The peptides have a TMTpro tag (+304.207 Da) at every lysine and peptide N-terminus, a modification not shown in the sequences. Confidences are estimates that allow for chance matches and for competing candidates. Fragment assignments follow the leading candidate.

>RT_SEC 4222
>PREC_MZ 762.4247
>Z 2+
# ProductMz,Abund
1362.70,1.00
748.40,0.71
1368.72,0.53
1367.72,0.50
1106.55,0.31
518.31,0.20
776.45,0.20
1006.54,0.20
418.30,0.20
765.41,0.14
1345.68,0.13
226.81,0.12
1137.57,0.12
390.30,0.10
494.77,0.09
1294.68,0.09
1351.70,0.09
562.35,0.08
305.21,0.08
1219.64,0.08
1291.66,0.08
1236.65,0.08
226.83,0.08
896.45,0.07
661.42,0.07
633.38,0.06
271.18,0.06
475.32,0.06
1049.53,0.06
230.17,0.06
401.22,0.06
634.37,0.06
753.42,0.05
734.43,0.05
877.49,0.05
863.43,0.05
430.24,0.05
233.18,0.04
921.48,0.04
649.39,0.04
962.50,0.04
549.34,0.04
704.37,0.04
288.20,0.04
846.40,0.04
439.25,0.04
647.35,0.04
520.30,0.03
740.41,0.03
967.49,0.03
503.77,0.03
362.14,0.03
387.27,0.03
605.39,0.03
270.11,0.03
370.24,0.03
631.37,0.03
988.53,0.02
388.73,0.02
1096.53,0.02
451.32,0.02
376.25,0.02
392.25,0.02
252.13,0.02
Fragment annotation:
271.18 y2-NH3
288.20 y2
305.21 intact tag
362.14 int TEM
370.24 y3-NH3
387.27 y3
390.30 a1
418.30 b1
475.32 b2
518.31 y4
562.35 b3
647.35 y5
661.42 b4
748.40 y6
753.42 precursor-H2O 2+
776.45 b5
846.40 y7-NH3
863.43 y7
877.49 b6
962.50 y8
988.53 b7-H2O
1006.54 b7
1049.53 y9
1106.55 y10
1137.57 b8
1236.65 b9
Proposed peptide: LGSVDTEMVIR
Conf.: 99%
Theoretical neutral mass: 1522.8350 Da
Mass error: -0.1 ppm
Share of listed intensity explained: 43%
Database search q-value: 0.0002
Source protein: ABC-type antimicrobial peptide transporter, ATPase component (Bd1111, Q6MNW9)
Organism: Bdellovibrio bacteriovorus
Observed mass: 1522.835 Da
Order taken from the database: I10-R11

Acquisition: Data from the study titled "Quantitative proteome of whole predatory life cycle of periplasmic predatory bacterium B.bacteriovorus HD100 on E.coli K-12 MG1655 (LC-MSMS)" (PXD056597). The sample analysed here came from Bdellovibrio bacteriovorus HD100. Conditions of this sample: strain: HD100 and K-12 MG1655; material: cell pellet; genotype: wild type; medium: Ca/HEPES buffer. Enzyme: trypsin. MS/MS acquired on Orbitrap Fusion Lumos.